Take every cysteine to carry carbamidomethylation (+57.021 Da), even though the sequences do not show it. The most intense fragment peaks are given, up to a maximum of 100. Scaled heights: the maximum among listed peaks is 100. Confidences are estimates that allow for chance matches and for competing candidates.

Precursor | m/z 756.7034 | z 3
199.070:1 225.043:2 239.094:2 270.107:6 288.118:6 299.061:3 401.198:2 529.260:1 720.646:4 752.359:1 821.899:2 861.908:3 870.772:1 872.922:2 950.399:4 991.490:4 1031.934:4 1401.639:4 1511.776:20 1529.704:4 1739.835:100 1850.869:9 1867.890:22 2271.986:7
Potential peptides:
* ASEIQPLQGTNENRENSPAGR (prob. 0.90)
Cleavages seen: 6 of 20 | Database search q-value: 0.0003 | Species: Homo sapiens | Measured neutral mass: 2267.088 Da | Order not shown by the fragments: A1-E3, G9-R21
Peak annotations: 270.107 b3-H2O; 288.118 b3; 401.198 b4; 529.260 b5; 821.899 y15²⁺; 861.908 y16-NH3²⁺; 1401.639 y13; 1529.704 y14; 1739.835 y16; 1850.869 b17-H2O; 1867.890 y17

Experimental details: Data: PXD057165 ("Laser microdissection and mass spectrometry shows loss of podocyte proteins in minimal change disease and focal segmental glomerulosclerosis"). Source organism: Homo sapiens. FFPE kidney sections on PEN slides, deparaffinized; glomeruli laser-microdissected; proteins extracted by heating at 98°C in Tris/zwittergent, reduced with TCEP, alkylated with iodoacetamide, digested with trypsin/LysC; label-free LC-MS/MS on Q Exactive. For digestion, trypsin was used. The measurements were made on Q Exactive.